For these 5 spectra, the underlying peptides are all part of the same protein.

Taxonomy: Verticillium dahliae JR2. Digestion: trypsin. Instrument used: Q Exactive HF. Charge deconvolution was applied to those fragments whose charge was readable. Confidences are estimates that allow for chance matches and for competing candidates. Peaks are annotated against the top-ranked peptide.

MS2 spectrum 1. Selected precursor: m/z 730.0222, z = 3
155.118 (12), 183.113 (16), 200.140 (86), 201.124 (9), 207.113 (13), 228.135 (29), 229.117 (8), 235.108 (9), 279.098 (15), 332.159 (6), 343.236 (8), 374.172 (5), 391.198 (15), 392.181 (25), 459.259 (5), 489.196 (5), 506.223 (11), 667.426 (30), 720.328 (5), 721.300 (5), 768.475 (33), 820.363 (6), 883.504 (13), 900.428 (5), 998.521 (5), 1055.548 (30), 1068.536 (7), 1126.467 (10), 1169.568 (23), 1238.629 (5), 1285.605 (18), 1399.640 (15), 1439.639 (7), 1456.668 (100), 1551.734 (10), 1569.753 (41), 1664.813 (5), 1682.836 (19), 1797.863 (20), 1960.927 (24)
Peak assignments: 343.236 is y3 +PVK | 667.426 is y6 +PRA | 768.475 is y7 +T | 883.504 is y8 +D | 998.521 is y9 +D | 1055.548 is y10 +G | 1285.605 is y12 +DD | 1399.640 is y13 +N | 1456.668 is y14 +G | 1569.753 is y15 +L | 1682.836 is y16 +L | 1797.863 is y17 +D | 1960.927 is y18 +Y | 228.135 is b2 +NL | 391.198 is b3 +Y | 506.223 is b4 +D | 1439.639 is y14-NH3 | 720.328 is y14-NH3(2+) | 1551.734 is y15-H2O | 1664.813 is y16-H2O | 374.172 is b3-NH3 | 489.196 is b4-NH3 | 200.140 is a2 | 201.124 is int DL-CO | 229.117 is int DL | 279.098 is int YD | 392.181 is int LYD
Best match: NLYDLLGNDDGDDTPRAPVK
Certainty: 99%

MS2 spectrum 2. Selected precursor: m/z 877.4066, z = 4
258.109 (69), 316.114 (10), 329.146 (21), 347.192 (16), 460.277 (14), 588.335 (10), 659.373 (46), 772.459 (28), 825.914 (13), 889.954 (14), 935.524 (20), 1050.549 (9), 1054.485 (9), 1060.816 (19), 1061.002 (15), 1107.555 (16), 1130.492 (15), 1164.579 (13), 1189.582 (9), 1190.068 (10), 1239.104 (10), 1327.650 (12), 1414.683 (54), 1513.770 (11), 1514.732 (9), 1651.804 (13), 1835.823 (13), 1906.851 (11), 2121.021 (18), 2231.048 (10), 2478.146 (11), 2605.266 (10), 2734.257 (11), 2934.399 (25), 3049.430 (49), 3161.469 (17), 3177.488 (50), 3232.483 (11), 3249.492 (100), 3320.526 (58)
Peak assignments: 347.192 is y3 +AEK | 460.277 is y4 +L | 588.335 is y5 +Q | 659.373 is y6 +A | 772.459 is y7 +L | 935.524 is y8 +Y | 1050.549 is y9 +D | 1164.579 is y10 +N | 1327.650 is y11 +Y | 1414.683 is y12 +S | 1513.770 is y13 +V | 825.914 is y14(2+) +H | 889.954 is y15(2+) +K | 1189.582 is y20(2+) | 1239.104 is y21(2+) +V | 2605.266 is y22 +K | 2934.399 is y25 +AEE | 3049.430 is y26 +D | 3249.492 is y28 +AE | 3320.526 is y29 +A | 258.109 is b3 +DAA | 329.146 is b4 +A | 2231.048 is y19-H2O | 3161.469 is y27-NH3 | 3232.483 is y28-NH3 | 316.114 is int AED
Best match: DAAAEDAEEKVEEPEDKHVSYNDYLAQLAEK
Certainty: 99%

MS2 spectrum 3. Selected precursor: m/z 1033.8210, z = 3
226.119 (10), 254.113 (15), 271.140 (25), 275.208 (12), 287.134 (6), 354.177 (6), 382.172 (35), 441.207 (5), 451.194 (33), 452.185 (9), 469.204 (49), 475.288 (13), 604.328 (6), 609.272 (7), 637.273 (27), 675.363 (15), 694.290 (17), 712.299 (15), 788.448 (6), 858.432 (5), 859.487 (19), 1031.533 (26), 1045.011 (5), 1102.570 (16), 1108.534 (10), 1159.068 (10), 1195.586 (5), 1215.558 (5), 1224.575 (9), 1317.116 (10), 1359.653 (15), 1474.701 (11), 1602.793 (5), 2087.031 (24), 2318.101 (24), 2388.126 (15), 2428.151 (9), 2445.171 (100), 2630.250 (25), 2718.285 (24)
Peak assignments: 275.208 is y2 +KK | 475.288 is y4 +AE | 604.328 is y5 +E | 675.363 is y6 +A | 788.448 is y7 +I | 859.487 is y8 +A | 1031.533 is y10 +GD | 1102.570 is y11 +A | 1474.701 is y14 +DEQ | 1602.793 is y15 +K | 858.432 is y16(2+) +L | 2087.031 is y20 | 1108.534 is y21(2+) +E | 1159.068 is y22(2+) +T | 2388.126 is y23 +A | 2445.171 is y24 +G | 2718.285 is y26 +SW | 254.113 is b3 +[Gln->pyro-Glu]-QAA | 382.172 is b4 +Q | 469.204 is b5 +S | 712.299 is b7 +WG | 2428.151 is y24-NH3 | 451.194 is b5-H2O | 637.273 is b6-H2O | 694.290 is b7-H2O | 226.119 is a3 | 354.177 is a4 | 441.207 is a5 | 271.140 is int AAQ | 287.134 is int AQS
Best match: [Gln->pyro-Glu]-QAAQSWGATEGNAELKDEQAGDAIAEAEKK
Certainty: 99%

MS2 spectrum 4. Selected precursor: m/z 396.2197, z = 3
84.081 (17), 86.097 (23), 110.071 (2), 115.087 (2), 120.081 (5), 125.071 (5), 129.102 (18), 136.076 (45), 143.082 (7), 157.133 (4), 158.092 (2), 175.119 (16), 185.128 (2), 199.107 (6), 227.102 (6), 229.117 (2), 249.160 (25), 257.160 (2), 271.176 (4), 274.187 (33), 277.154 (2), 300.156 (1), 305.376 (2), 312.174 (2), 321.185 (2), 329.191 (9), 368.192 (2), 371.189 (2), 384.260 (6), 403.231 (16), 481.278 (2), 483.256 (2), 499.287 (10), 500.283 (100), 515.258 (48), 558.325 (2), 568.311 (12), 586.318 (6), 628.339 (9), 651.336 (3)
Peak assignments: 175.119 is y1 +R | 274.187 is y2 +V | 403.231 is y3 +E | 500.283 is y4 +P | 271.176 is b3 +KAA | 384.260 is b4 +L | 499.287 is b5 +D | 586.318 is b6 +S | 158.092 is y1-NH3 | 257.160 is y2-NH3 | 483.256 is y4-NH3 | 481.278 is b5-H2O | 568.311 is b6-H2O | 558.325 is a6 | 115.087 is int AA-CO | 143.082 is int AA | 157.133 is int AL-CO | 185.128 is int AL | 199.107 is int TP | 227.102 is int PE | 229.117 is int LD | 300.156 is int ALD | 371.189 is int AALD | 84.081 is K-NH3 immonium | 86.097 is L/I immonium
Best match: KAALDSTPEVR
Certainty: 99%

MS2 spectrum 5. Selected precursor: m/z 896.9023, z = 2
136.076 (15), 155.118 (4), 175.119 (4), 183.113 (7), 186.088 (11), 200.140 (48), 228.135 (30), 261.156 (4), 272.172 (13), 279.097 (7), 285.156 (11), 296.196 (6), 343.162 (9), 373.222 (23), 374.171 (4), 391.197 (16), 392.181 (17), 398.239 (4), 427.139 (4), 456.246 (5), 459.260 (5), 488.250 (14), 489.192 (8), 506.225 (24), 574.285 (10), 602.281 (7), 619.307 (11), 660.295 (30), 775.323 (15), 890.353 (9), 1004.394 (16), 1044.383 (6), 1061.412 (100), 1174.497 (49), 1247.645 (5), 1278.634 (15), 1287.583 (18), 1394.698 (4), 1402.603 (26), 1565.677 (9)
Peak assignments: 175.119 is y1 +R | 272.172 is y2 +P | 373.222 is y3 +T | 488.250 is y4 +D | 660.295 is y6 +GD | 775.323 is y7 +D | 890.353 is y8 +D | 1004.394 is y9 +N | 1061.412 is y10 +G | 1174.497 is y11 +L | 1287.583 is y12 +L | 1402.603 is y13 +D | 1565.677 is y14 +Y | 228.135 is b2 +NL | 391.197 is b3 +Y | 506.225 is b4 +D | 619.307 is b5 +L | 1044.383 is y10-NH3 | 374.171 is b3-NH3 | 489.192 is b4-NH3 | 602.281 is b5-NH3 | 200.140 is a2 | 279.097 is int YD | 285.156 is int LGN | 392.181 is int LYD | 398.239 is int LLGN | 136.076 is Y immonium
Best match: NLYDLLGNDDGDDTPR
Certainty: 99%

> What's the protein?
Hyaluronan/mRNA-binding protein domain-containing protein (BJF96_g4464, A0A2J8E6J3).

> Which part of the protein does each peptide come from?
NLYDLLGNDDGDDTPR (7-22), NLYDLLGNDDGDDTPRAPVK (7-26), QAAQSWGATEGNAELKDEQAGDAIAEAEKK (124-153), DAAAEDAEEKVEEPEDKHVSYNDYLAQLAEK (154-184), KAALDSTPEVR (185-195).

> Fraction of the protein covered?
The coverage comes to 92 of 316 residues, or 29%.